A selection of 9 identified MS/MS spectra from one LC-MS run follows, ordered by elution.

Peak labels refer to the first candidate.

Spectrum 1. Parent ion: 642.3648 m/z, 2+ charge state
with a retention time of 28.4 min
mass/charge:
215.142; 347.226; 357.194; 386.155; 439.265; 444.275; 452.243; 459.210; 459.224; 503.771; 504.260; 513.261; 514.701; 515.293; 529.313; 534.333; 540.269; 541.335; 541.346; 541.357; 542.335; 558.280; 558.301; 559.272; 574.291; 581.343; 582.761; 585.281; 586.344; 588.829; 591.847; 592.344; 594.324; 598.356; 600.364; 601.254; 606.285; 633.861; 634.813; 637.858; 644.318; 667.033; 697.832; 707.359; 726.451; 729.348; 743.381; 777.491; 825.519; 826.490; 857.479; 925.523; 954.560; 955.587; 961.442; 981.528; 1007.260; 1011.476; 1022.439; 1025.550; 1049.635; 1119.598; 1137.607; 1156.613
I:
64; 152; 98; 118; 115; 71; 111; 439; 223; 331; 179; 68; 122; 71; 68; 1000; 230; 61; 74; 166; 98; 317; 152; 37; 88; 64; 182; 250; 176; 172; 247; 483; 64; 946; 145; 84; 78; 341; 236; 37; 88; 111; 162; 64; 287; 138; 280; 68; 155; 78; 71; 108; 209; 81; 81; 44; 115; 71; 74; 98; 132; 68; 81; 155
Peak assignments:
- 347.226: y3 +SIK
- 444.275: y4 +P
- 541.335: y5 +P
- 598.356: y6 +G
- 726.451: y7 +K
- 825.519: y8 +V
- 954.560: y9 +E
- 534.333: y10++ +L
- 591.847: y11++ +D
- 459.210: b4
- 558.280: b5 +V
- 743.381: b7 +KG
- 1137.607: b11
- 1049.635: y10-H2O
- 540.269: b5-H2O
- 503.771: b10-H2O++
- 504.260: b10-NH3++
- 1119.598: b11-H2O
- 633.861: parent-NH3++
Ranked matches: {"TDLEVKGPPSIK": "99%"}
Modified residues: none | Chemical formula: C57H98N14O19 | Cleavages seen: 10 of 11 | From protein: Basigin (BSG, A0AAA9SSZ2) | Position in protein: 146-157

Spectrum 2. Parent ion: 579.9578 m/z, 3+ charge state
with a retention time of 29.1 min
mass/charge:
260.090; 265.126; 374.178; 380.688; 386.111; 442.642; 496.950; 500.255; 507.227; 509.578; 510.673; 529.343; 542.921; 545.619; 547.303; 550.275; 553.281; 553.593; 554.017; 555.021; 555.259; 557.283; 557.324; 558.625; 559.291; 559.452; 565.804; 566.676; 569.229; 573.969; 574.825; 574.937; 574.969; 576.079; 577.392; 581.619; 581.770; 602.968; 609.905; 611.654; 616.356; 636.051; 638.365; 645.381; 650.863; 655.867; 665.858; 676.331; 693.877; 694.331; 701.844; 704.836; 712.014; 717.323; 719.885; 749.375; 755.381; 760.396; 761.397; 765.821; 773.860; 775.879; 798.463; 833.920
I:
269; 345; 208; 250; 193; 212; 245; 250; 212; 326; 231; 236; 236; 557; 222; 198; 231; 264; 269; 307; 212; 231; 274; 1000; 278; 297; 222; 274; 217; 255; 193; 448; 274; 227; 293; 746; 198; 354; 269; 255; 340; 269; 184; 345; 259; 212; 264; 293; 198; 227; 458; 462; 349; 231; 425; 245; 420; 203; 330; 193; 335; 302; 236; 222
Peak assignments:
- 529.343: y4
- 638.365: y10++
- 760.396: y12++ +DE
- 833.920: y13++ +M(ox)
- 374.178: b6++
- 565.804: y9-NH3++
- 693.877: y11-H2O++
- 717.323: b12-NH3++
- 773.860: b13-NH3++
- 558.625: parent-CH4SO+++
Ranked matches: {"AM(ox)DEKRFDEAIQLR": "90%"}
Modified residues: oxidation on M2 | Chemical formula: C73H120N22O25S | Cleavages seen: 5 of 13 | From protein: ATP-dependent 6-phosphofructokinase, liver type (PFKL, A1A4J1) | Position in protein: 361-374

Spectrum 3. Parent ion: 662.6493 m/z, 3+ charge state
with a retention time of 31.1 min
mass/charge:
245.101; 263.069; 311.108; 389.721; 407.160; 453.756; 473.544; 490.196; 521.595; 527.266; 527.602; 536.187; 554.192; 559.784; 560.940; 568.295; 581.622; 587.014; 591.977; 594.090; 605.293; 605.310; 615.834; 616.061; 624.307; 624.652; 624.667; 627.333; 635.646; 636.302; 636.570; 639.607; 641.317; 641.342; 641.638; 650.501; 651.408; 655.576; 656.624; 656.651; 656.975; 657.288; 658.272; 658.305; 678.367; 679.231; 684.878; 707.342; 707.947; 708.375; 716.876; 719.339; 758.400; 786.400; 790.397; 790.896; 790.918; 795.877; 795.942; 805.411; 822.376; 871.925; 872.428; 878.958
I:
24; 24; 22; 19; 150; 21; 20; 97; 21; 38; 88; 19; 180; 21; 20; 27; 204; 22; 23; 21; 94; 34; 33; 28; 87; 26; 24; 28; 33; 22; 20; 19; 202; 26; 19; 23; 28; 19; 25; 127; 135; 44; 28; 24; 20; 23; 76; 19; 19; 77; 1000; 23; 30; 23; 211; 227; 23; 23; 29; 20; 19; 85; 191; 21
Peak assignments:
- 678.367: y5
- 568.295: y9++
- 716.876: y12++ +PSI
- 790.397: y13++ +M(ox)
- 871.925: y14++ +Y
- 581.622: y14+++
- 624.307: y16+++ +GA
- 407.160: b4
- 554.192: b5 +M(ox)
- 559.784: y9-NH3++
- 615.834: y10-H2O++
- 684.878: y12-CH4SO++
- 708.375: y12-NH3++
- 758.400: y13-CH4SO++
- 490.196: b5-CH4SO
- 536.187: b5-H2O
- 641.317: parent-CH4SO+++
- 656.651: parent-H2O+++
- 656.975: parent-NH3+++
- 311.108: int. YM(ox)
- 790.896: y13++ M+1
Ranked matches: {"DGAYM(ox)PSIDDKVKDIM(ox)R": "90%"}
Modified residues: oxidation on M5 and oxidation on M16 | Chemical formula: C83H136N22O30S2 | Cleavages seen: 6 of 16 | From protein: Ubiquitin D (LOC786987, A0AAA9S5I2) | Position in protein: 404-420

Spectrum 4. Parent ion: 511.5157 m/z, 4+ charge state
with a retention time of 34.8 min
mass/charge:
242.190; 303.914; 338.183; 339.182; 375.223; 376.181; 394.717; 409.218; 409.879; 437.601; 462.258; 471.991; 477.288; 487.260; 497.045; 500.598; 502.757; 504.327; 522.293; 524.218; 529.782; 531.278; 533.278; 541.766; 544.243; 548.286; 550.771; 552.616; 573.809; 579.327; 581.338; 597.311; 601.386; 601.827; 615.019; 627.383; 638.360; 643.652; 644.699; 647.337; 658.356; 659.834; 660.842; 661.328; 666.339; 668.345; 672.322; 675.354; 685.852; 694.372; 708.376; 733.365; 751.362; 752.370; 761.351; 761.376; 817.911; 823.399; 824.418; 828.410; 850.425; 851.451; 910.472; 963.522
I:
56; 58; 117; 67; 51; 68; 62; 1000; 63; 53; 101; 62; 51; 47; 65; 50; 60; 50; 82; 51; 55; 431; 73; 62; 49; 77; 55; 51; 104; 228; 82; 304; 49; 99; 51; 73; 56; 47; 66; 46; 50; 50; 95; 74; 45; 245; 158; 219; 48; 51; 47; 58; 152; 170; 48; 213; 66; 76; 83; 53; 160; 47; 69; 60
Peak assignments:
- 338.183: y2 +YR
- 409.218: y3 +A
- 579.327: y5 +GI
- 708.376: y6 +E
- 823.399: y7 +D
- 597.311: y10++ +LKE
- 675.354: y12++ +GV
- 242.190: b2 +KL
- 531.278: b5 +SSD
- 751.362: b7 +YG
- 376.181: b7++
- 850.425: b8 +V
- 963.522: b9 +L
- 668.345: b12++ +KED
- 761.376: b14++ +EG
- 817.911: b15++ +I
- 666.339: y12-H2O++
- 733.365: b7-H2O
- 601.827: b11-H2O++
- 659.834: b12-NH3++
- 752.370: b14-H2O++
Ranked matches: {"KLSSDYGVLKEDEGIAYR": "99%"}
Modified residues: none | Chemical formula: C90H143N23O31 | Cleavages seen: 12 of 17 | From protein: Peroxiredoxin-2 (PRDX2, Q9BGI3) | Position in protein: 111-128

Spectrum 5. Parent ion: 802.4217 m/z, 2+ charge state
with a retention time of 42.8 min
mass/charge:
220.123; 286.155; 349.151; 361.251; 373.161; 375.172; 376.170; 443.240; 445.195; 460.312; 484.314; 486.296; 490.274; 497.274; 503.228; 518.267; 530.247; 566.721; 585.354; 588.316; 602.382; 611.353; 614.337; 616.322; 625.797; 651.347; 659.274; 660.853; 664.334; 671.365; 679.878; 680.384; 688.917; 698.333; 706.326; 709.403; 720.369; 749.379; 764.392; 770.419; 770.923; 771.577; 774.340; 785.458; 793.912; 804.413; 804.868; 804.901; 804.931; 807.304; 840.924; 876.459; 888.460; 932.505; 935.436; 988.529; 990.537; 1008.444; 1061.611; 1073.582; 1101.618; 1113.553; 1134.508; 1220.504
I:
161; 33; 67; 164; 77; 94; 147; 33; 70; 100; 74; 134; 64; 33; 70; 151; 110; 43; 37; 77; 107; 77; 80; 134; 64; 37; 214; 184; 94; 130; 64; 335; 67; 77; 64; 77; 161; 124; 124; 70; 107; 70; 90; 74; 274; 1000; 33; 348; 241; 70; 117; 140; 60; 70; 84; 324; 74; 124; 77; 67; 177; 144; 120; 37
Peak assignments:
- 361.251: y3 +LTK
- 460.312: y4 +V
- 602.382: y6 +AA
- 988.529: y10
- 1101.618: y11 +L
- 375.172: b3 +M(ox)VQ
- 503.228: b4 +Q
- 616.322: b5 +L
- 585.354: y6-NH3
- 588.316: a5
- 770.419: parent-CH4SO++
- 793.912: parent-NH3++
- 770.923: parent-CH4SO++ M+1
Ranked matches: {"M(ox)VQQLGEAEAAVLTK": "90%"}
Modified residues: oxidation on M1 | Chemical formula: C68H118N18O24S | Cleavages seen: 6 of 14 | From protein: Multidrug resistance-associated protein 4 (LOC528412, A0AAA9TUR1) | Position in protein: 1295-1309

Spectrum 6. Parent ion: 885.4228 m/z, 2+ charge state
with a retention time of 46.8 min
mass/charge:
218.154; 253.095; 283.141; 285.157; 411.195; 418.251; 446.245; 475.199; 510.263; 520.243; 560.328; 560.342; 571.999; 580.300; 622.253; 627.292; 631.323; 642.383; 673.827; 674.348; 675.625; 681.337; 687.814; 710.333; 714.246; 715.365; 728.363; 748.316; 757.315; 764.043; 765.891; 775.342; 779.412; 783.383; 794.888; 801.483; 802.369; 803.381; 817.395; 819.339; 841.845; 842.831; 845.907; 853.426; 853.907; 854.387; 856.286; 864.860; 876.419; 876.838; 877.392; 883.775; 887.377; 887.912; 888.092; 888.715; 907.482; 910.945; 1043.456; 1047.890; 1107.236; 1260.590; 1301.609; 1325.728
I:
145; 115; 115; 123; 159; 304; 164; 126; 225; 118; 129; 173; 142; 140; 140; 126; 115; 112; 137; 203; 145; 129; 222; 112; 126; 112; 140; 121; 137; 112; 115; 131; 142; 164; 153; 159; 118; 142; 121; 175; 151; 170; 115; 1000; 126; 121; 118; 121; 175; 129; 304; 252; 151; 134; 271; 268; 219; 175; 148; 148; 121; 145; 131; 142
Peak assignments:
- 510.263: y4
- 446.245: b4
- 674.348: b6 +ID
- 803.381: b7 +E
- 1260.590: b11
- 710.333: y12-H2O++
- 876.419: parent-H2O++
Ranked matches: {"M(ox)KGLIDEVDQDFTSR": "90%"}
Modified residues: oxidation on M1 | Chemical formula: C74H120N20O28S | Cleavages seen: 4 of 14 | From protein: Fibrinogen alpha chain (FGA, P02672) | Position in protein: 73-87

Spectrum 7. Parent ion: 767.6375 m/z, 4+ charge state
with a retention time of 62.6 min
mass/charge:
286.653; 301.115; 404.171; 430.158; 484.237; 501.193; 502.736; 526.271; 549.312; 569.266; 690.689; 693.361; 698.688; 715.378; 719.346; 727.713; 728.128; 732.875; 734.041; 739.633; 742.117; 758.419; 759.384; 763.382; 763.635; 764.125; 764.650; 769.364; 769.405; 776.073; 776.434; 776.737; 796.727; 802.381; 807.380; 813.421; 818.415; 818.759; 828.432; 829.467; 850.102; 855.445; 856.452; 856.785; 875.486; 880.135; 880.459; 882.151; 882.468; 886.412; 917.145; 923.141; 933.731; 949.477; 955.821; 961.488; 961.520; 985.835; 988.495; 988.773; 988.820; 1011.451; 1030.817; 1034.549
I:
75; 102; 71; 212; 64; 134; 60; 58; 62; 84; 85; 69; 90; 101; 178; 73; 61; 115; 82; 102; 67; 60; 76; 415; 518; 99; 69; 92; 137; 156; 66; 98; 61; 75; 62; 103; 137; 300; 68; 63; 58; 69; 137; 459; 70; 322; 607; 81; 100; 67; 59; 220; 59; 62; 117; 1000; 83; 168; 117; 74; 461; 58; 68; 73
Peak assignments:
- 719.346: y6
- 818.415: y7 +V
- 769.405: y13++
- 776.073: y19+++
- 818.759: y20+++ +Q
- 856.452: y21+++ +I
- 880.135: y22+++ +A
- 923.141: y23+++ +E
- 961.488: y24+++ +D
- 301.115: b3 +NAD
- 430.158: b4 +E
- 501.193: b5 +A
- 763.382: parent-NH3++++
- 763.635: parent-NH3++++ M+1
Ranked matches: {"NADEAIQFINEREKPLAFYVFSHNSK": "90%"}
Modified residues: none | Chemical formula: C139H207N37O42 | Cleavages seen: 9 of 25 | From protein: Aldehyde dehydrogenase family 3 member A2 (ALDH3A2, A0A3Q1LJ52) | Position in protein: 389-414

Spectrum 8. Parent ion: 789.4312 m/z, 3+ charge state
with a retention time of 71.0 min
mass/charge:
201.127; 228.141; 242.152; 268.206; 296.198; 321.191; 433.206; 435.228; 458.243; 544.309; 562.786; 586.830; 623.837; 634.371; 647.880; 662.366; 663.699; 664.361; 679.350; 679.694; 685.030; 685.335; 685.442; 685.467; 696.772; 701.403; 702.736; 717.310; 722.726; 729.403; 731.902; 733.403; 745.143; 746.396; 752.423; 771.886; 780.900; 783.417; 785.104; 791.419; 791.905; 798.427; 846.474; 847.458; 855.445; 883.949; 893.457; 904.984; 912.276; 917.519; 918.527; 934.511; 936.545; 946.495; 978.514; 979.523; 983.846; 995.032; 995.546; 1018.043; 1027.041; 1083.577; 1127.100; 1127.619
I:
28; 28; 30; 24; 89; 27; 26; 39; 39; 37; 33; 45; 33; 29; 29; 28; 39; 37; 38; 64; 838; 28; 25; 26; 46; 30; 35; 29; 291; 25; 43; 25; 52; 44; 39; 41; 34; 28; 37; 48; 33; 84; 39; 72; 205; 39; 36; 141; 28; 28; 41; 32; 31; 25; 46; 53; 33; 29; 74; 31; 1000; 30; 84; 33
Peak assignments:
- 934.511: y8
- 798.427: y15++
- 855.445: y16++ +N
- 904.984: y17++ +V
- 978.514: y18++ +F
- 1027.041: y19++ +P
- 685.030: y19+++
- 1083.577: y20++ +L
- 722.726: y20+++
- 1127.100: y21++ +S
- 201.127: b2 +IS
- 746.396: y6-H2O
- 1018.043: y19-H2O++
- 296.198: b3-H2O
- 783.417: parent-H2O+++
- 458.243: int. PFVN
Ranked matches: {"ISLPFVNSSVSSLTGLM(ox)SNIRK": "90%"}
Modified residues: oxidation on M17 | Chemical formula: C103H176N28O33S | Cleavages seen: 8 of 21 | From protein: BPI fold containing family A, member 2C (BSP30C, Q0PH99) | Position in protein: 180-201

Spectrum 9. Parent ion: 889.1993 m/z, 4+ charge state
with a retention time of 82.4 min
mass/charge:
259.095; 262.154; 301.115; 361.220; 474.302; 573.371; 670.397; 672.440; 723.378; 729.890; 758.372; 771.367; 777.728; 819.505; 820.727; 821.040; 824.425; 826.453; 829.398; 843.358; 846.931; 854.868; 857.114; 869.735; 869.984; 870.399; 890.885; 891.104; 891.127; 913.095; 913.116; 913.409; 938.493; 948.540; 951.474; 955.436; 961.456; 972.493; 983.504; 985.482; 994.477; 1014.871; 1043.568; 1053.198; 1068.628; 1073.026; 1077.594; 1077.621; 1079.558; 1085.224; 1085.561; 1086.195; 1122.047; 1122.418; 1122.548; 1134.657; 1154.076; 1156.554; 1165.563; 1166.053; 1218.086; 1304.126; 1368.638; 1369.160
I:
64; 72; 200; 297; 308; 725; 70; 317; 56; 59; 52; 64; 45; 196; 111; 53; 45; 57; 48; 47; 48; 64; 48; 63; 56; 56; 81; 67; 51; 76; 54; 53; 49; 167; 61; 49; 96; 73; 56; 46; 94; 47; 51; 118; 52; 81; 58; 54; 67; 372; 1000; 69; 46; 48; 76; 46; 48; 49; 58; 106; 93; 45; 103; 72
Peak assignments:
- 262.154: y2 +SR
- 361.220: y3 +V
- 474.302: y4 +L
- 573.371: y5 +V
- 672.440: y6 +V
- 819.505: y7 +F
- 948.540: y8 +E
- 1077.594: y9 +E
- 1165.563: b21++
- 961.456: b25+++
- 994.477: b26+++ +V
- 846.931: y15-H2O++
- 1156.554: b21-H2O++
Ranked matches: {"DQPTIDKIFQDLDADKDGTVNFEEFVVLVSR": "90%"}
Modified residues: none | Chemical formula: C158H245N39O54 | Cleavages seen: 9 of 30 | From protein: Protein S100 (S100A12, A0A3S8Z5U1) | Position in protein: 50-80

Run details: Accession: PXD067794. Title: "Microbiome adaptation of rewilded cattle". The origin of the sample is Bos taurus. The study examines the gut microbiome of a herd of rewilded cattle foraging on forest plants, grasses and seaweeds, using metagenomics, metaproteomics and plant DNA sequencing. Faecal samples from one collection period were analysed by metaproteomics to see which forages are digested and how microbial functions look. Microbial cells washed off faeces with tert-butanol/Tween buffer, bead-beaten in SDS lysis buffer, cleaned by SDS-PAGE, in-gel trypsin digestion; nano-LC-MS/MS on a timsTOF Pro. Experimental condition: material: feces; setting: rewilded free-ranging herd, forest and coastal foraging; extract: microbial cell protein, in-gel tryptic digest. Protein cleavage by trypsin. Instrument for these spectra: timsTOF Pro.